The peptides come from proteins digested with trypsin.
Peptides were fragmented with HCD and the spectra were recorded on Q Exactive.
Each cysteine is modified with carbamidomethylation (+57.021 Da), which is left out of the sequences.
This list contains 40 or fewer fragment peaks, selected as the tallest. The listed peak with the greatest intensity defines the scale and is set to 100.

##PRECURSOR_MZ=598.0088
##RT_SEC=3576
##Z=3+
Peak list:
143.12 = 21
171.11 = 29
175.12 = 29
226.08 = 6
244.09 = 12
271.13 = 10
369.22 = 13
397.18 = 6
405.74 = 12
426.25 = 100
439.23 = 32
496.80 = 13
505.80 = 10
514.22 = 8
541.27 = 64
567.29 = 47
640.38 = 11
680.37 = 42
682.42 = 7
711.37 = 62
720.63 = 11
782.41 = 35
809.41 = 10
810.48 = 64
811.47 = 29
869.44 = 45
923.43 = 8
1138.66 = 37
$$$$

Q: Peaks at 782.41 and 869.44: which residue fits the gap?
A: A difference of 87.03 is observed; it matches serine (S), residue mass 87.03.

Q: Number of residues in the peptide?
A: Its length is 17 residues.

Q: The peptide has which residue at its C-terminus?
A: R (arginine).

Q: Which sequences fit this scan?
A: AVIRLEQLSAGLDGPPR (99%)

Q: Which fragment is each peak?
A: 426.25 y4; 810.48 b7; 541.27 y5; 711.37 y7; 869.44 y9; 1138.66 b11; 782.41 y8; 175.12 y1; 171.11 b2; 143.12 a2; 369.22 y3; 496.80 b9-H2O^2; 405.74 b7^2; 505.80 b9^2; 682.42 b6

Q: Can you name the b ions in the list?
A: b2, b6, b7, b9 and b11.